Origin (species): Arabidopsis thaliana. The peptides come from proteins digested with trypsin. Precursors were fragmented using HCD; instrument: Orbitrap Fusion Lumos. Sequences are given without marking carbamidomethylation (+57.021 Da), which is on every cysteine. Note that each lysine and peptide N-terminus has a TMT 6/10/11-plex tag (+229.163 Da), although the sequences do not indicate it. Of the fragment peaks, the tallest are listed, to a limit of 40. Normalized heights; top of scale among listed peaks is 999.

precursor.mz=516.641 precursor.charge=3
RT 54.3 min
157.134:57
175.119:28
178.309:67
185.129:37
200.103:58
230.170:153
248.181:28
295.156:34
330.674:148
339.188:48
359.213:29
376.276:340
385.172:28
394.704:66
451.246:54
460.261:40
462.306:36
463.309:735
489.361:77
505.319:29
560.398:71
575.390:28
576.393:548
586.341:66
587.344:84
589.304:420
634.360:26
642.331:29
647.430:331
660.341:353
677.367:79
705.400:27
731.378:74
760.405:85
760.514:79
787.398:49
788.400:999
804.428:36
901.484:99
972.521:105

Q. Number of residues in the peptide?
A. Length: 10 residues.

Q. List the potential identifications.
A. ETEAQLALSK, probability 99%

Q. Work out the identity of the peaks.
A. 788.400 (b5); 463.309 (y2); 576.393 (y3); 589.304 (b3); 660.341 (b4); 376.276 (y1); 647.430 (y4); 230.170 (tag ion); 972.521 (b7); 901.484 (b6); 760.405 (a5); 760.514 (y5); 200.103 (AQ internal); 157.134 (LA-CO internal); 460.261 (b2); 185.129 (LA internal); 359.213 (b1); 642.331 (b4-H2O)

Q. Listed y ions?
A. y1, y2, y3, y4 and y5.

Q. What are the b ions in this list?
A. b1, b2, b3, b4, b5, b6 and b7.

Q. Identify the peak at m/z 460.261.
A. At m/z 460.261: b2, corresponding to the first 2 residues (ET), charge 1+.